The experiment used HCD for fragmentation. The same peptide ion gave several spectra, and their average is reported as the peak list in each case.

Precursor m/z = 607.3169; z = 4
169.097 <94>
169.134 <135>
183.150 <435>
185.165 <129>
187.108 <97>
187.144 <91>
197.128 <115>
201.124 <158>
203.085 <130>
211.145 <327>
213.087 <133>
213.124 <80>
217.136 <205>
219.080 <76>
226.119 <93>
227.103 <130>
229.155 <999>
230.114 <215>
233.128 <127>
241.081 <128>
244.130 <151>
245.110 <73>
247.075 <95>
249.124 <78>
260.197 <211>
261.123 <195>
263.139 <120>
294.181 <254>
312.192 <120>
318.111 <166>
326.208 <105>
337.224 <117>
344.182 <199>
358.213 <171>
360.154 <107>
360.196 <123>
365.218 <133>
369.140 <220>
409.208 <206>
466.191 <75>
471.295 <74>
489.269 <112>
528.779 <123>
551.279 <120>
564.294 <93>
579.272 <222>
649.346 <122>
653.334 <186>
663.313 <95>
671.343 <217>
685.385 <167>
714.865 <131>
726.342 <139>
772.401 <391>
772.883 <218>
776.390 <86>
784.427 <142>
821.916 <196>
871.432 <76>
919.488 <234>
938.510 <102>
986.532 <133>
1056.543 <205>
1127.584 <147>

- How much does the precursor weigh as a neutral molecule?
  Evaluating 4 × (m/z − 1.00728) gives 2425.238 Da.

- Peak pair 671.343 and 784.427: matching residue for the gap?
  The difference is 113.084, which corresponds to leucine or isoleucine (L/I), residue mass 113.084.

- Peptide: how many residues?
  22 residues.

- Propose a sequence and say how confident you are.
  MLDPLTIVDMAVAHFSPVNDLK
Confidence in the match: 0.99
Alternative assignments: n/a

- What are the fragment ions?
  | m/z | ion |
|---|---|
| 217.136 | a2 |
| 260.197 | y2 |
| 294.181 | internal-PLT-H2O |
| 312.192 | internal-PLT |
| 318.111 | internal-DMA |
| 360.154 | b3 |
| 489.269 | y4 |
| 528.779 | y9(2+) |
| 564.294 | y10(2+) |
| 649.346 | y12(2+) |
| 653.334 | b6-H2O |
| 671.343 | b6 |
| 685.385 | y6 |
| 714.865 | y13(2+) |
| 784.427 | b7 |
| 821.916 | y15(2+) |
| 871.432 | b16(2+) |
| 919.488 | y8 |
| 1056.543 | y9 |
| 1127.584 | y10 |

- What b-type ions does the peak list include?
  b3, b6, b7 and b16.

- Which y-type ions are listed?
  y2, y4, y6, y8, y9, y10, y12, y13 and y15.

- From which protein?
  Coenzyme A biosynthesis bifunctional protein CoaBC (coaBC, P0ABQ0), residues 166 to 187.

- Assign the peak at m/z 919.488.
  m/z 919.488 = y8; the last 8 residues (FSPVNDLK), charge 1+.